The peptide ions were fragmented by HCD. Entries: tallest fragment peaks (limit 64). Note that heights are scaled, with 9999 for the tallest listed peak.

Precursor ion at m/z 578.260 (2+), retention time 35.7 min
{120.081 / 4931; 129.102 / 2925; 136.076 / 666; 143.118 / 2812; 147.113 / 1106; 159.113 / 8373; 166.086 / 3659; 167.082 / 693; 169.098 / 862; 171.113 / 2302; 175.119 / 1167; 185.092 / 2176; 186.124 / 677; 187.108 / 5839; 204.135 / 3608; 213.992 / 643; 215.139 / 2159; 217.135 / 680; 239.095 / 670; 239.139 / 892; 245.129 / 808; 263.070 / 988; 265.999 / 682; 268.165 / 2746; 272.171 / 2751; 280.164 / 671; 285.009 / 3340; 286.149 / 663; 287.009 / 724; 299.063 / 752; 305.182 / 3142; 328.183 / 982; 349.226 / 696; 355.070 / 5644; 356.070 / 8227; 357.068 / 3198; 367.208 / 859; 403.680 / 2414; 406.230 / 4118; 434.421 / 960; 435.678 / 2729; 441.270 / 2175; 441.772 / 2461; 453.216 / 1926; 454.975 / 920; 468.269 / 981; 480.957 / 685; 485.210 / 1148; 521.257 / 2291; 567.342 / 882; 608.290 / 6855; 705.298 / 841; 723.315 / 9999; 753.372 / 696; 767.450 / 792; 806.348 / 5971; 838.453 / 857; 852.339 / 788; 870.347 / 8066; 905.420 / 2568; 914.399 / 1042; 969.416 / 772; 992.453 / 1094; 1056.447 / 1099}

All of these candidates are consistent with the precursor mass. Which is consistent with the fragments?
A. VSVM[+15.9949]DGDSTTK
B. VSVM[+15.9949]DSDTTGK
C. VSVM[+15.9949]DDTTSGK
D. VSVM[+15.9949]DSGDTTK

B, namely VSVM[+15.9949]DSDTTGK.

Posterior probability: 90%
Fragment annotation: y1-H2O (129.102), y1 (147.113), a2 (159.113), b2-H2O (169.098), y2-H2O (186.124), b2 (187.108), y2 (204.135), M[+15.9949]D internal (263.070), b3-H2O (268.165), y3 (305.182), y8-CH4SO++ (403.680), y4 (406.230), y8++ (435.678), y9-CH4SO++ (453.216), y9++ (485.210), y5 (521.257), y6 (608.290), y7-H2O (705.298), y7 (723.315), y8-CH4SO (806.348), y8-H2O (852.339), y8 (870.347), y9-CH4SO (905.420), y9 (969.416), y10-CH4SO (992.453), y10 (1056.447)